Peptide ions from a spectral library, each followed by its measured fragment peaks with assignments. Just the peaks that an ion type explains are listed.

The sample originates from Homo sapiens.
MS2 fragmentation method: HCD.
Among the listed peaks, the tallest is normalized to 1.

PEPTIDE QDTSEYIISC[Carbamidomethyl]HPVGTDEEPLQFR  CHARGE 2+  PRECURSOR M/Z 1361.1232
1352.6165 / 1.00 prec-NH3^2 | 1387.6842 / 0.87 y12 | 1771.8054 / 0.39 y15 | 1352.1200 / 0.33 prec-H2O^2 |
660.3818 / 0.25 y5 | 1191.5625 / 0.22 y10 | 918.4656 / 0.22 y7 | 1884.8896 / 0.21 y16 |
1524.7443 / 0.19 y13 | 1334.5693 / 0.15 b11 | 1239.5885 / 0.12 y21^2 | 1684.7745 / 0.11 y14 |
837.3612 / 0.09 b7 | 707.2516 / 0.09 b6-NH3 | 820.3375 / 0.09 b7-NH3 | 1317.5396 / 0.09 b11-NH3 |
724.2777 / 0.08 b6 | 789.4244 / 0.07 y6 | 1081.0233 / 0.07 y18^2 | 1997.9829 / 0.06 y17 |
1530.6863 / 0.06 b13 | 1033.4943 / 0.06 y8 | 819.3511 / 0.06 b7-H2O | 1803.7810 / 0.06 b16 |
1290.6221 / 0.05 y11 | 2061.8855 / 0.05 b18 | 2044.8516 / 0.05 b18-NH3 | 544.1895 / 0.05 b5-NH3 |
1306.5735 / 0.05 a11 | 942.9460 / 0.05 y16^2 | 950.4456 / 0.05 b8 | 999.4871 / 0.05 y17^2 |
1134.5393 / 0.05 y9 | 1513.6672 / 0.05 b13-NH3 | 561.2147 / 0.04 b5 | 322.1869 / 0.04 y2 |
933.4241 / 0.04 b8-NH3
Confidence: 99%